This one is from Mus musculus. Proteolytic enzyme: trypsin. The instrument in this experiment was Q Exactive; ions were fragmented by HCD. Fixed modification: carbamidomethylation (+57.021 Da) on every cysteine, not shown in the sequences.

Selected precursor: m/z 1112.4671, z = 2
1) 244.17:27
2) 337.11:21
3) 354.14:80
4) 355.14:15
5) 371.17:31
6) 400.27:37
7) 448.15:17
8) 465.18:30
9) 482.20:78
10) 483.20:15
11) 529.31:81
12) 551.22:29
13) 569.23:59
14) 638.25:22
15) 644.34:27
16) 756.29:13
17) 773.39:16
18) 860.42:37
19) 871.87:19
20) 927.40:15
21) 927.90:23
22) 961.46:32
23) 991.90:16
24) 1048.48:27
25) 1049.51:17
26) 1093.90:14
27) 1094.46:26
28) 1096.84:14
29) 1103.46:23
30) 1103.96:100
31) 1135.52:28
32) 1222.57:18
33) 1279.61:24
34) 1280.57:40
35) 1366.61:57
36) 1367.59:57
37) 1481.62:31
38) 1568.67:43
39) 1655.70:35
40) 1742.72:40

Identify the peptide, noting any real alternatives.
[Gln->pyro-Glu]-QNQQSSSDSGSSSTSEDERPK
Conf.: 99%

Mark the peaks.
y2 (244.17), b3-NH3 (337.11), b3 (354.14), int NQQ (371.17), y3 (400.27), b4-NH3 (465.18), b4 (482.20), y4 (529.31), b5-H2O (551.22), b5 (569.23), b6-H2O (638.25), y5 (644.34), y6 (773.39), y7 (860.42), y17++ (871.87), y18-NH3++ (927.40), y18-NH3++ isotope (927.90), y8 (961.46), y9 (1048.48), prec-H2O++ (1103.46), prec-NH3++ (1103.96), y10 (1135.52), y11 (1222.57), y13 (1366.61), y14 (1481.62), y15 (1568.67), y16 (1655.70), y17 (1742.72)